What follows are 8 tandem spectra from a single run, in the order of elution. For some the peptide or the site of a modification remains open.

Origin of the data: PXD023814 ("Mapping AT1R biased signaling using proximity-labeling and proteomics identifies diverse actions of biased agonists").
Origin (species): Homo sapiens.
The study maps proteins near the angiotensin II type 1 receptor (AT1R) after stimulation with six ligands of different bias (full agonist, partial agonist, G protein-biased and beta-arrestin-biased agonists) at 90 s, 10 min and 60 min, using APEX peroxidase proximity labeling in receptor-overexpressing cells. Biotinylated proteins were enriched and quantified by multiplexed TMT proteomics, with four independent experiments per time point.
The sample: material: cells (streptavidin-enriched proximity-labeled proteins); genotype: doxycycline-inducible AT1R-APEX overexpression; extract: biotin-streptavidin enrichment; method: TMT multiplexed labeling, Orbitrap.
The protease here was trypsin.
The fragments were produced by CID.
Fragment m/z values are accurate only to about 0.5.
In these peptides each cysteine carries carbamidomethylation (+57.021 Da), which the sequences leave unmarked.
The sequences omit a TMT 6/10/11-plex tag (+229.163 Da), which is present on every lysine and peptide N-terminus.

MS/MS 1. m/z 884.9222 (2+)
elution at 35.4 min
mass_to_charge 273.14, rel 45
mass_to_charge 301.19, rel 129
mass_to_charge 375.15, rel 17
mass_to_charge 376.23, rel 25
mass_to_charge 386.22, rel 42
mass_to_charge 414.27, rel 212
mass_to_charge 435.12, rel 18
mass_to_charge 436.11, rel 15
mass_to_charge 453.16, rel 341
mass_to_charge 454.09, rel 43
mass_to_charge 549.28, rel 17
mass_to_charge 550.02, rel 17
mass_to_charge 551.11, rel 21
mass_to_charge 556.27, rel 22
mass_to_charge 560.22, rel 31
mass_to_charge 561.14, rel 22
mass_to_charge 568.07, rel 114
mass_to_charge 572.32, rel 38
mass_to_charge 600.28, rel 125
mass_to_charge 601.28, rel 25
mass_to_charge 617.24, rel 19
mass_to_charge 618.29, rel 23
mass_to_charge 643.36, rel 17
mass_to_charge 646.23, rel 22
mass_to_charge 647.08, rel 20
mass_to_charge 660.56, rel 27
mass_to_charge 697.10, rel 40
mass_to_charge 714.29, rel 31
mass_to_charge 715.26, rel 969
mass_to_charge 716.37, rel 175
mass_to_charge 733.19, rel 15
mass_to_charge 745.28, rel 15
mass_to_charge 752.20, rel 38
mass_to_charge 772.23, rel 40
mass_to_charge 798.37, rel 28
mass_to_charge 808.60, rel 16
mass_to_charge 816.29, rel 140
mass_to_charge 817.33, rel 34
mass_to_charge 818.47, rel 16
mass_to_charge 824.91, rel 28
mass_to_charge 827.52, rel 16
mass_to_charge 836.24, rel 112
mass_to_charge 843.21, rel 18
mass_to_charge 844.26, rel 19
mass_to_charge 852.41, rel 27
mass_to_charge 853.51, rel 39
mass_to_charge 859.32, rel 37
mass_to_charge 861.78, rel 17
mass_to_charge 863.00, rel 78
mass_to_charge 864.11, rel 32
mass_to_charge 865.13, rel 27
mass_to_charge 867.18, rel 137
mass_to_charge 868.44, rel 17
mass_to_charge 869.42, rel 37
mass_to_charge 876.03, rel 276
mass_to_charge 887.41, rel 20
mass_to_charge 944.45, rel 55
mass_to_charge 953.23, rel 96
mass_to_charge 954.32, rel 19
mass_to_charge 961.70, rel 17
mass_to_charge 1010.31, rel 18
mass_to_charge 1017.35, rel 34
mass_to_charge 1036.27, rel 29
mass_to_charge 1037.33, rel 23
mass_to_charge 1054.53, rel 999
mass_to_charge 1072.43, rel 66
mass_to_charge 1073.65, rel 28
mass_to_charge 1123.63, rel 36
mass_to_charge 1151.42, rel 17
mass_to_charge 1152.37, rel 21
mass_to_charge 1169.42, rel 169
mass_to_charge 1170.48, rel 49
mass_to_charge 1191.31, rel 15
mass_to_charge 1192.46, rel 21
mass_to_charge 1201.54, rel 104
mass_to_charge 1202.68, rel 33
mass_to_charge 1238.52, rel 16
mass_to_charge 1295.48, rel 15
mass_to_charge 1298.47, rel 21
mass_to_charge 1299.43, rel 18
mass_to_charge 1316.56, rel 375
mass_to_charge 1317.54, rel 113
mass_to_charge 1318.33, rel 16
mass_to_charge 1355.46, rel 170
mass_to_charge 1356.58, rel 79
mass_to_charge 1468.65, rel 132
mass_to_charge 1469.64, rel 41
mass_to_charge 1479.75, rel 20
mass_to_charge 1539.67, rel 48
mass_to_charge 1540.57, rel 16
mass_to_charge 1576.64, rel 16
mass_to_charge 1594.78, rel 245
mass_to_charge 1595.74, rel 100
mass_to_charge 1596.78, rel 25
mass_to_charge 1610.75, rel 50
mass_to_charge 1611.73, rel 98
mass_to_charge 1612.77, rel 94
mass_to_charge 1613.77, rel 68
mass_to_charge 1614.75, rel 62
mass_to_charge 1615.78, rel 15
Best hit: ALWDTAGQEDYDR
ID confidence: 99%
Could also be: nothing close
Precursor mass error: +1.8 ppm
Cleavages seen: 12 of 12
Annotation: b1 at 301.19 | a2 at 386.22 | b2 at 414.27 | y3 at 453.16 | y3 iso1 at 454.09 | y4-NH3 at 551.11 | y4 at 568.07 | a3 at 572.32 | b3 at 600.28 | b3 iso1 at 601.28 | y5 at 697.10 | b4 at 715.26 | b4 iso1 at 716.37 | b5-H2O at 798.37 | b5 at 816.29 | b5 iso1 at 817.33 | b6-H2O at 869.42 | prec-H2O^2 at 876.03 | b6 at 887.41 | b7 at 944.45 | y8 at 953.23 | y8 iso1 at 954.32 | y9 or b8-H2O at 1054.53 | b8 at 1072.43 | y10-NH3 at 1152.37 | y10 at 1169.42 | y10 iso1 at 1170.48 | b9 at 1201.54 | b9 iso1 at 1202.68 | b10-H2O at 1298.47 | b10-H2O iso1 at 1299.43 | b10 at 1316.56 | b10 iso1 at 1317.54 | y11 at 1355.46 | y11 iso1 at 1356.58 | y12 at 1468.65 | y12 iso1 at 1469.64 | b11 at 1479.75 | b12-H2O at 1576.64 | b12 at 1594.78 | b12 iso1 at 1595.74

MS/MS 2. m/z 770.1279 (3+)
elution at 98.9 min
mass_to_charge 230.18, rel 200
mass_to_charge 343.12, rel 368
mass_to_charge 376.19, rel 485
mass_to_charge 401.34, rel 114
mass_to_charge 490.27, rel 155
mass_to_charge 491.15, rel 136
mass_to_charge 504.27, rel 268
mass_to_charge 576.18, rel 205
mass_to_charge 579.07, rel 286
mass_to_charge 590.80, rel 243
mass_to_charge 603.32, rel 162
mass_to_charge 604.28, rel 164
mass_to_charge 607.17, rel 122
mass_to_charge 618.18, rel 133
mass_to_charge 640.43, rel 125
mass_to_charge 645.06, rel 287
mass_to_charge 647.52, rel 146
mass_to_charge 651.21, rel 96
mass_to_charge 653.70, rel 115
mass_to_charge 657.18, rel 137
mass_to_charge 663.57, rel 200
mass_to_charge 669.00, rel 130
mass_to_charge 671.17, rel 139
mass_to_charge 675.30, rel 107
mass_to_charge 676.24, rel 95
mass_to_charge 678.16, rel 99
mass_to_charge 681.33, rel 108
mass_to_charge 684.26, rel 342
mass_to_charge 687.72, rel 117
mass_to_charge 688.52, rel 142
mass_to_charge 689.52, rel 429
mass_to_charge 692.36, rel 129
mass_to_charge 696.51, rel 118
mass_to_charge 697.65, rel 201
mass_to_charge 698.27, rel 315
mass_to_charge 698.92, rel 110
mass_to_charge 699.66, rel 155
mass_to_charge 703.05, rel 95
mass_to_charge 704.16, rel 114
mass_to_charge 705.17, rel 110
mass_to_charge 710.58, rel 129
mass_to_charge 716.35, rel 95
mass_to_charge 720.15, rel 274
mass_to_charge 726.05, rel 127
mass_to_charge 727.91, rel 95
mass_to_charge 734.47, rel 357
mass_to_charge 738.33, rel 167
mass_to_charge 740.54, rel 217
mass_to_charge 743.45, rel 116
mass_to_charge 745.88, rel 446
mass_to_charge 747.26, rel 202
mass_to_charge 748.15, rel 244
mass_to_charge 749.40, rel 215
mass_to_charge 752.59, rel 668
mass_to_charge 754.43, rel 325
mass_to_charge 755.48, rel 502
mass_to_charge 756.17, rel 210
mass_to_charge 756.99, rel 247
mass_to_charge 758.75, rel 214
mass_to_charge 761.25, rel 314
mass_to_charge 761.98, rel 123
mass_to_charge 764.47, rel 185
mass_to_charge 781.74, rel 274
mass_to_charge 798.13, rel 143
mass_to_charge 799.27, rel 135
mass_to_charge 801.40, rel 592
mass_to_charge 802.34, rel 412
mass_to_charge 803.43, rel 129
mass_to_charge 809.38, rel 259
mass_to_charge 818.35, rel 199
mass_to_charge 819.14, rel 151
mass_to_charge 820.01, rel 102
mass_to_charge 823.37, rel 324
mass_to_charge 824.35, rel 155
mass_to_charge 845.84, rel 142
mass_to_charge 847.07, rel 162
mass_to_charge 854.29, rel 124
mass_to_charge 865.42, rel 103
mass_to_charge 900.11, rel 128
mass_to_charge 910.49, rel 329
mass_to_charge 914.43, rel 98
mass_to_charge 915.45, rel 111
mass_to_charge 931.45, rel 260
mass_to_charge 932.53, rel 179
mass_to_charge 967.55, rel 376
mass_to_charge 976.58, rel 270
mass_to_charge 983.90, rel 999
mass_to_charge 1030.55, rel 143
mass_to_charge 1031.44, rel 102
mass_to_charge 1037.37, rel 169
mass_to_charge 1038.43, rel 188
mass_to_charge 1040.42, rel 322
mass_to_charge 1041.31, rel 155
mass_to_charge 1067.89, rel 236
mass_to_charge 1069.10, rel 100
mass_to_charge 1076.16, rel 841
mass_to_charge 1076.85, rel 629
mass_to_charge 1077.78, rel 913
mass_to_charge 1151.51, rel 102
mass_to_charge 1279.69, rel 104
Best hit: unidentified

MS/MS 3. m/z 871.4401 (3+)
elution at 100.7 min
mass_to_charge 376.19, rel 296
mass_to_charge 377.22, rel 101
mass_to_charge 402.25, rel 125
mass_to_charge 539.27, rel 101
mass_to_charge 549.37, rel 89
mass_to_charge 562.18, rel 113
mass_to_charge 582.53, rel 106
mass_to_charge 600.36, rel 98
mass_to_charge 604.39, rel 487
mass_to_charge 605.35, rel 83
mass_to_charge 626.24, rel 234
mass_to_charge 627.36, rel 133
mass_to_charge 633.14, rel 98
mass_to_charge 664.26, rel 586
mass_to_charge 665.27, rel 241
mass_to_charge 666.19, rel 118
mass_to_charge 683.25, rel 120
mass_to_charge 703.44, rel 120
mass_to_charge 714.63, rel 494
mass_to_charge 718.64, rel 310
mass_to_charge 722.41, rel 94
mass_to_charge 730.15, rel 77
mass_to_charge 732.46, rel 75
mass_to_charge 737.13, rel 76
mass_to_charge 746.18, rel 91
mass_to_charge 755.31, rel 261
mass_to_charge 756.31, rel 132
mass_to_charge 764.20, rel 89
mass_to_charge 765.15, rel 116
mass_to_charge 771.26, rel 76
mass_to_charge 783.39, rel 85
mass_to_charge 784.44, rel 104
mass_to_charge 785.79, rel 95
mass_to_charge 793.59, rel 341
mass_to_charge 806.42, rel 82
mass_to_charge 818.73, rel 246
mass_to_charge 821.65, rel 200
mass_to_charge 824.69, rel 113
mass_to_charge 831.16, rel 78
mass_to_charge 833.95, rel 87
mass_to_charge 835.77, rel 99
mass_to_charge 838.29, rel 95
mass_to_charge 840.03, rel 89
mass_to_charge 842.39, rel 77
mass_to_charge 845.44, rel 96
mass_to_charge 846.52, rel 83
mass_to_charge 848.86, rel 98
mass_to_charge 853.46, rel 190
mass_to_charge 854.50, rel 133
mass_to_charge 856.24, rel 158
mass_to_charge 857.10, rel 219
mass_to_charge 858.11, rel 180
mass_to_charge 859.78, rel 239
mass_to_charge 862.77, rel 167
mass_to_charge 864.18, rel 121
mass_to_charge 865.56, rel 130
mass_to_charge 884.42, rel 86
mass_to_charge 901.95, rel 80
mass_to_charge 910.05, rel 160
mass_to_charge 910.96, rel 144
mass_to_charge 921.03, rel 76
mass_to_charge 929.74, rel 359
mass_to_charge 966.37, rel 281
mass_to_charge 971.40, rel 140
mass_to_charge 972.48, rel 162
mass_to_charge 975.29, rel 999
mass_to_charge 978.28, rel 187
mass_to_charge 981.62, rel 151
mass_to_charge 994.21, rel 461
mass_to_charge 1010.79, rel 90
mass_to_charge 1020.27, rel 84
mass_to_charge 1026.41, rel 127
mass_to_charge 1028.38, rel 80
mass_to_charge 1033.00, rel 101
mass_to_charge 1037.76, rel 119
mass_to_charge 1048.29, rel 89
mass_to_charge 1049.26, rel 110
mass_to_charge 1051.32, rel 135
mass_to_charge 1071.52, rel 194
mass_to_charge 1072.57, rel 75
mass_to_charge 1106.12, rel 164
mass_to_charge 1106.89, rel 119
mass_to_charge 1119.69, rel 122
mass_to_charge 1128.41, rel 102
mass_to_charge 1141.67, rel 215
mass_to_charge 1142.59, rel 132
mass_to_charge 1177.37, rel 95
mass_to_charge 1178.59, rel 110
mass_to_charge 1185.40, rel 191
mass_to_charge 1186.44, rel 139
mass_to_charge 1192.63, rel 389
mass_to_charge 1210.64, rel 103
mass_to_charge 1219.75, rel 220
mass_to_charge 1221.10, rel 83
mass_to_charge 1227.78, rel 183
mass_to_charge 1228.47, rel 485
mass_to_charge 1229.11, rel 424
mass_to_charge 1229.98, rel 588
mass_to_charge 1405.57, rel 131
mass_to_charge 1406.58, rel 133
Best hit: no peptide assigned

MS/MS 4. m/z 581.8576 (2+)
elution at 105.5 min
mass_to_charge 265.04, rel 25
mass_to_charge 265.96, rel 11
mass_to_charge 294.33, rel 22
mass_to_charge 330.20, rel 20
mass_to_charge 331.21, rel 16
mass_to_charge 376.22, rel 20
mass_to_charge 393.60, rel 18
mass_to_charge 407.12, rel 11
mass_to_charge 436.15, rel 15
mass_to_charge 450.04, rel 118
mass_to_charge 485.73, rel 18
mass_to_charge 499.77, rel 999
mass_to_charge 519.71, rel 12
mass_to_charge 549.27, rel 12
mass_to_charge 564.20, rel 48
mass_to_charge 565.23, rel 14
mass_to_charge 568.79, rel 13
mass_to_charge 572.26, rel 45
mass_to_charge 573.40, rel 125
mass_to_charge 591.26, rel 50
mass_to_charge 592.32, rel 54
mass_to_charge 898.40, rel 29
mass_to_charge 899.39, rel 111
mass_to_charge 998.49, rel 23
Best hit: FTLPPLVF
ID confidence: 40%
Could also be: nothing close
Annotation: y2 at 265.04 | a2 at 450.04 | y5 at 572.26 | b3 at 591.26 | b6 at 898.40

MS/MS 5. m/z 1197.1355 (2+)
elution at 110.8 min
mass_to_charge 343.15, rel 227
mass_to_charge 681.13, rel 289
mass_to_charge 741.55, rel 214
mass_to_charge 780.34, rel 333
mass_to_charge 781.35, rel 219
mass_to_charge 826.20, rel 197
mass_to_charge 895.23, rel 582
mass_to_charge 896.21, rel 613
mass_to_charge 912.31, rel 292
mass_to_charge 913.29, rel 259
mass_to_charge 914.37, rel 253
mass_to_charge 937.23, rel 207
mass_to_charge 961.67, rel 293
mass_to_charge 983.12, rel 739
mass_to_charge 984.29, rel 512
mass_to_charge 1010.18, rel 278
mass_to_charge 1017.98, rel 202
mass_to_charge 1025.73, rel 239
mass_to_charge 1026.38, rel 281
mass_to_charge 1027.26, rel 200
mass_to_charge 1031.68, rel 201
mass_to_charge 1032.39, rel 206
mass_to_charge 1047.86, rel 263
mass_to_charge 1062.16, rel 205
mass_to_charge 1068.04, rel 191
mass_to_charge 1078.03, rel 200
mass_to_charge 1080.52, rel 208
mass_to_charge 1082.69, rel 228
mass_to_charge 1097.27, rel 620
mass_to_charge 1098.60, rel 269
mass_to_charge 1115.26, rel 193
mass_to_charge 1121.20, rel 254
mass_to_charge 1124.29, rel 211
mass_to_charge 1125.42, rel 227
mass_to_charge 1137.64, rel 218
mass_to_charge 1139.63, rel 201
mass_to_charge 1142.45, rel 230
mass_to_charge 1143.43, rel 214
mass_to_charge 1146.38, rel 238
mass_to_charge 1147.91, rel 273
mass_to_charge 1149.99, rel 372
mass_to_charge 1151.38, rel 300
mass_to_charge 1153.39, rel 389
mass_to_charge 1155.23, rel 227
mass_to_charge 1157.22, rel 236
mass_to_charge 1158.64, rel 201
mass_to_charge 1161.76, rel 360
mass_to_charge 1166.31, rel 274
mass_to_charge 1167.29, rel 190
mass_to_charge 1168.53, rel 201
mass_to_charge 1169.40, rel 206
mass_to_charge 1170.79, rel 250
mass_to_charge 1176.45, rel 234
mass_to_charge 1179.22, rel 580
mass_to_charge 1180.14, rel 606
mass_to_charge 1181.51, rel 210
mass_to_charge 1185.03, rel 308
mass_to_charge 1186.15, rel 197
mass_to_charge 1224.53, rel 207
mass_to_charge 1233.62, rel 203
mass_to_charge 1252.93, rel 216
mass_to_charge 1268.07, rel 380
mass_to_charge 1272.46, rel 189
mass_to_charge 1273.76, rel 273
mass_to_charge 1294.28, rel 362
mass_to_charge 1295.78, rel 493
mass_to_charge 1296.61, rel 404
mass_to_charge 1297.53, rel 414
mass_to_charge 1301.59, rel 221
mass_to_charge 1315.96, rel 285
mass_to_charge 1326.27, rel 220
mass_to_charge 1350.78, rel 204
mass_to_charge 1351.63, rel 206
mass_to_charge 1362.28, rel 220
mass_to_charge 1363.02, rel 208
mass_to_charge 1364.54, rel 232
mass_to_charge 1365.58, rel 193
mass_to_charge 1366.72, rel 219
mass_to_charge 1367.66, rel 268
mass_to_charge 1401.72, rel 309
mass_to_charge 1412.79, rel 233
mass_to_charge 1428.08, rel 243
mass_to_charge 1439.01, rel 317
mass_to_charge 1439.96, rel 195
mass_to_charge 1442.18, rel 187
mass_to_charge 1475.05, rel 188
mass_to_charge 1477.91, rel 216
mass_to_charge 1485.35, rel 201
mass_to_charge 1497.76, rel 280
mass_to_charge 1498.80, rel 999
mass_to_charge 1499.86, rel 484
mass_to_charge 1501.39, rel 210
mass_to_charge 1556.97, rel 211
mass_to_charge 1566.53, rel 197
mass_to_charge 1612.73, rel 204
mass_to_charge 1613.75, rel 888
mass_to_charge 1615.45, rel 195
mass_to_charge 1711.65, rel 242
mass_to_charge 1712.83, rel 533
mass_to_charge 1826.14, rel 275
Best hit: LPQLVDMAAQIASGMAYVER selected as M+1
ID confidence: 99%
Could also be: nothing close
Cleavages seen: 9 of 19
Species: Homo sapiens
Annotation: b1 at 343.15 | b4 at 681.13 | b5 at 780.34 | b5 iso1 at 781.35 | b6 at 895.23 | y8 at 912.31 | y9 at 983.12 | y9 iso1 at 984.29 | b7 at 1026.38 | b7 iso1 at 1027.26 | b8-NH3 at 1080.52 | b8 at 1097.27 | b9-NH3 at 1151.38 | b9 at 1168.53 | y11 at 1224.53 | y15 at 1612.73 | y16 at 1711.65

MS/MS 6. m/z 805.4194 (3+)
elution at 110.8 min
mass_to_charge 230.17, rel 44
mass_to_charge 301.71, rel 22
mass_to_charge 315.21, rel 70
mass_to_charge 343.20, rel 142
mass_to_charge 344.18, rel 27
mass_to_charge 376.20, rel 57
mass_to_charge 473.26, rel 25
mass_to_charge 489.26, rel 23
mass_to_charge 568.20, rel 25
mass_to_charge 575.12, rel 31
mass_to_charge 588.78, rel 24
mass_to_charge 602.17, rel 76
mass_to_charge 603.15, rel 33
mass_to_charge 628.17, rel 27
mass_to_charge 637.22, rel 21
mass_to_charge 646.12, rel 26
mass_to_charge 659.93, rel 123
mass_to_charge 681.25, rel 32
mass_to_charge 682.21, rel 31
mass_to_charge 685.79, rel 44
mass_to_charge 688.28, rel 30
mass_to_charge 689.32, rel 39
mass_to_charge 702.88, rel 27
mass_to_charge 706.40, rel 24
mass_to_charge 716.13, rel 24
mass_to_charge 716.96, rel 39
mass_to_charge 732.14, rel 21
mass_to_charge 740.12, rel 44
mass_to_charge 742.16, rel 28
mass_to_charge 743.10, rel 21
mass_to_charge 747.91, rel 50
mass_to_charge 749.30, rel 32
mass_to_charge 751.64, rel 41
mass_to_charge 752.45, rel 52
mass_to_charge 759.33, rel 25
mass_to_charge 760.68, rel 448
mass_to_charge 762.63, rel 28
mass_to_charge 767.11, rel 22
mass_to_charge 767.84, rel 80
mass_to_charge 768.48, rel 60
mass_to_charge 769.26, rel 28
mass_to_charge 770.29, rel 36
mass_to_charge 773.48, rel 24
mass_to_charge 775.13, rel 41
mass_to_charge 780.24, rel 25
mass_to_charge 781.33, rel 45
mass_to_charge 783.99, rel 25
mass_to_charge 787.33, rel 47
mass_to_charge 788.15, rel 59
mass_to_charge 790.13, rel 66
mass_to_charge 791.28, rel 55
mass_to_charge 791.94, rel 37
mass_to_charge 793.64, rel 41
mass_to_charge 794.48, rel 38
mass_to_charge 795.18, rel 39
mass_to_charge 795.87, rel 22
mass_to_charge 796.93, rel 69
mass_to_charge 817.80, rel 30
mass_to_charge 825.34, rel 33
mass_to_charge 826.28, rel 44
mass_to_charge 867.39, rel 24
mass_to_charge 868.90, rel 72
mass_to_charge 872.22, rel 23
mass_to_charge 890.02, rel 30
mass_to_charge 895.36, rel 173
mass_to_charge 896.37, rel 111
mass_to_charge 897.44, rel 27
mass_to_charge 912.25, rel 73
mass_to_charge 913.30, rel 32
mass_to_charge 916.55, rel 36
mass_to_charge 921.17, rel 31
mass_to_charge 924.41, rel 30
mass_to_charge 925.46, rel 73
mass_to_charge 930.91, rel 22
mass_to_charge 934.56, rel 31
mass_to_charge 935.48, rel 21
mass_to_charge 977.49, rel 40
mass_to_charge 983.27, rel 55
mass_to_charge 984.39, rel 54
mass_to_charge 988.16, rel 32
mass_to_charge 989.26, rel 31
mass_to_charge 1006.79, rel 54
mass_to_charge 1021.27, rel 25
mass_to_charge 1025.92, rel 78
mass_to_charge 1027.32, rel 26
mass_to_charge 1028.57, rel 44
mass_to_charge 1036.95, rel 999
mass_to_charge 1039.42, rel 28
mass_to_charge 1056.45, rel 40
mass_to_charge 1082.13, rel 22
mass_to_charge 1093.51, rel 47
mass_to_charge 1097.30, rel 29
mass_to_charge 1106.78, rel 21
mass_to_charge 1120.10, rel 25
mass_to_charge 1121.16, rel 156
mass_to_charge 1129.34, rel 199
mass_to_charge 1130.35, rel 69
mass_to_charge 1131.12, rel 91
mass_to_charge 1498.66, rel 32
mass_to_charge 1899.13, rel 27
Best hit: LPQLVDMAAQIASGMAYVER + a sodium ion in place of a proton (+21.982 Da) (site open)
ID confidence: 90%
Could also be: nothing close
Species: Homo sapiens
Annotation: a1 at 315.21 | b1 at 343.20 | b3 at 568.20 | y5 at 637.22 | b10^2 at 659.93 | b4 at 681.25 | y14^2 at 749.30 | y15^2 at 817.80 | y7 at 825.34 | y16^2 at 867.39 | y8-NH3 at 895.36 | y8-NH3 iso1 at 896.37 | y8 at 912.25 | y8 iso1 at 913.30 | y9 at 983.27 | y19^2 at 1036.95

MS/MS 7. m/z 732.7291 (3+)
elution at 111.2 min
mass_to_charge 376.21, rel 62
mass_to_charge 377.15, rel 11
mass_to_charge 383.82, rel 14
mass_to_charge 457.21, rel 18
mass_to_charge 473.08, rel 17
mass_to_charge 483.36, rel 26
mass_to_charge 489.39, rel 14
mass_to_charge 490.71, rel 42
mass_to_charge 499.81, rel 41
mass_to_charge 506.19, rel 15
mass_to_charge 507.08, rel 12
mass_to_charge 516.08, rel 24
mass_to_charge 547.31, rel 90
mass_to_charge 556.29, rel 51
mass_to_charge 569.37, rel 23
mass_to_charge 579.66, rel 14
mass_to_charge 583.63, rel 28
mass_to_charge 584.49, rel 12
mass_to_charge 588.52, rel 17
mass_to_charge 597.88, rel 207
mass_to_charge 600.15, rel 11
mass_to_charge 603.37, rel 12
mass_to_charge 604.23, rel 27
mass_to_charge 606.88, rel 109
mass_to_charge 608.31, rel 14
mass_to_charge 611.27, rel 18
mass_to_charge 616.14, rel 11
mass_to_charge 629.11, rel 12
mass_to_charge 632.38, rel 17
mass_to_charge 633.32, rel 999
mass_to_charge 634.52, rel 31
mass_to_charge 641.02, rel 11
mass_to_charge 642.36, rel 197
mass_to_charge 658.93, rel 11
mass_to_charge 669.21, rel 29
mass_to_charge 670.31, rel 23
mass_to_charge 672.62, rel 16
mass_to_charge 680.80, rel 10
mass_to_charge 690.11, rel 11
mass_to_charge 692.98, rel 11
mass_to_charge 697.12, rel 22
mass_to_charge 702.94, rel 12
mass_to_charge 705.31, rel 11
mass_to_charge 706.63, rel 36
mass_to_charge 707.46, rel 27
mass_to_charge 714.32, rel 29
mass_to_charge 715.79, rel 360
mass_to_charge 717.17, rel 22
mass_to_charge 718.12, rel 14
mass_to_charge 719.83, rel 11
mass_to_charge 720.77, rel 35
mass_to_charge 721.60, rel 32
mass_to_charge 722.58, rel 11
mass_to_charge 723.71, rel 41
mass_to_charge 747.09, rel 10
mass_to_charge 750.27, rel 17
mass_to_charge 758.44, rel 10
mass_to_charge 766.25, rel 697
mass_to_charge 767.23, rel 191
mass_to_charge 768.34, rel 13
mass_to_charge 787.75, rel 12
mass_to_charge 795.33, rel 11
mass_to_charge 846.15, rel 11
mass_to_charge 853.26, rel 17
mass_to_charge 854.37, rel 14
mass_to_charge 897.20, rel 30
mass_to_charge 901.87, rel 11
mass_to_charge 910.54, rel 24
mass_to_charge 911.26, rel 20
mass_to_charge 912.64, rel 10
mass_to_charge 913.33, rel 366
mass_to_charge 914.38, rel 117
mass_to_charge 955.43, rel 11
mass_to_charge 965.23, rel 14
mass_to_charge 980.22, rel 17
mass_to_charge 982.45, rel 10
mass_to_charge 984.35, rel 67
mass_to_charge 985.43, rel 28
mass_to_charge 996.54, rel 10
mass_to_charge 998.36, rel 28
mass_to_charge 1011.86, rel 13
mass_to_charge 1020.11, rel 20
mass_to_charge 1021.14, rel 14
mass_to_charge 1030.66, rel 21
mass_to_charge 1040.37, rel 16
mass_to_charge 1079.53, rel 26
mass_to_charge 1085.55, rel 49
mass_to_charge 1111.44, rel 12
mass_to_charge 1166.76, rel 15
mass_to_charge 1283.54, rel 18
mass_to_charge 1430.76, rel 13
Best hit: EFPFFTLTAFPPGFLVH
ID confidence: 99%
Could also be: nothing close
Precursor mass error: -0.2 ppm
Cleavages seen: 8 of 16
Species: Homo sapiens
Annotation: b7-H2O^2 at 547.31 | b8-H2O^2 at 597.88 | b8^2 at 606.88 | b9-H2O^2 at 633.32 | b9^2 at 642.36 | y6 at 669.21 | b10^2 at 715.79 | y13^2 at 723.71 | y7 at 766.25 | y7 iso1 at 767.23 | b5 at 897.20 | y8 at 913.33 | y8 iso1 at 914.38 | y9 at 984.35 | y9 iso1 at 985.43 | b6 at 998.36 | y10 at 1085.55

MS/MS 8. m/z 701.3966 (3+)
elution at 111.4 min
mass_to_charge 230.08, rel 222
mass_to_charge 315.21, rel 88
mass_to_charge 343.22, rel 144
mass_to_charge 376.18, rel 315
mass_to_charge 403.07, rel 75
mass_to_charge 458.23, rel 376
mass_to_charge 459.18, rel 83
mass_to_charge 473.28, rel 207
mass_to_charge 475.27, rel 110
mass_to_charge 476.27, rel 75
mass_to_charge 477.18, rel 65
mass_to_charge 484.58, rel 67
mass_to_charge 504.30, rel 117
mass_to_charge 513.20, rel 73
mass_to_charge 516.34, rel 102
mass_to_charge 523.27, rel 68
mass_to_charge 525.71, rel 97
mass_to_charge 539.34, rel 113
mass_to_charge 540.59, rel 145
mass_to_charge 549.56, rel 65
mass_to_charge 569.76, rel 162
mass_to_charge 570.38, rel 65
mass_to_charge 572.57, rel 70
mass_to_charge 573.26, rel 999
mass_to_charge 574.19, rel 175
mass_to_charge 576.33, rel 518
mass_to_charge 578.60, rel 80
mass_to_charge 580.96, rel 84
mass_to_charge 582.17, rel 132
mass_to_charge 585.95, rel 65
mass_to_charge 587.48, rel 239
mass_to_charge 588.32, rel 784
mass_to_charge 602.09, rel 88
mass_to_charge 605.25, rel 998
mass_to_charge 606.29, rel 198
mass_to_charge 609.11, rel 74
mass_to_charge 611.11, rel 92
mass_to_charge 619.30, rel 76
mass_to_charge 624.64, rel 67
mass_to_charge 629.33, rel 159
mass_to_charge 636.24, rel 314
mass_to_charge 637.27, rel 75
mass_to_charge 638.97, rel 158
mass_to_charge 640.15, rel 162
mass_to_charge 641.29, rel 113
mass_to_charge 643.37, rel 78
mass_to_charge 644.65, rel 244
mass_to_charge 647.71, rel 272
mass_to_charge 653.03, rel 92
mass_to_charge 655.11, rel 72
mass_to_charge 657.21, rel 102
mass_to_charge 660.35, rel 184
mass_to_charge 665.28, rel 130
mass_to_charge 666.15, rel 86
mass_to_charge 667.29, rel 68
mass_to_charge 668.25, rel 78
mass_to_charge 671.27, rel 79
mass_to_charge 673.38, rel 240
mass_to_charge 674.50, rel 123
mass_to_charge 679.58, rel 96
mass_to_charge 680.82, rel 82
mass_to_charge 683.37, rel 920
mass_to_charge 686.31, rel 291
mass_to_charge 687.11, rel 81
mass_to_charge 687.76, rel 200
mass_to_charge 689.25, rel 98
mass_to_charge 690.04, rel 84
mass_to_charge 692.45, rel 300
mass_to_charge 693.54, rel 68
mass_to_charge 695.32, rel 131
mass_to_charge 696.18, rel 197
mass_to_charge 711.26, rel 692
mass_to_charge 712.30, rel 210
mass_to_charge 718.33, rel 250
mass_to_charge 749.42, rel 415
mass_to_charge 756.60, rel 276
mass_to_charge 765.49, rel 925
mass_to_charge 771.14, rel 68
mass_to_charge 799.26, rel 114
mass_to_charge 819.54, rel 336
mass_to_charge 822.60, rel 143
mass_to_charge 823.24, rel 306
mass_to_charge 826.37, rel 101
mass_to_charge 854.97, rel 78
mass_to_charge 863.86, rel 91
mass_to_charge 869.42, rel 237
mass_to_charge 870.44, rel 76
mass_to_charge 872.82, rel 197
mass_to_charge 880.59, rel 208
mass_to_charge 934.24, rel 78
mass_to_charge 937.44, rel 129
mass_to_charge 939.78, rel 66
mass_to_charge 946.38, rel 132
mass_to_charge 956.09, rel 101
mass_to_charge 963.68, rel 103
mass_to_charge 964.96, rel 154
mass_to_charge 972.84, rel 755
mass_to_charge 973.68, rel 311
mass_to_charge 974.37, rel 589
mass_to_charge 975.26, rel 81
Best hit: no confident match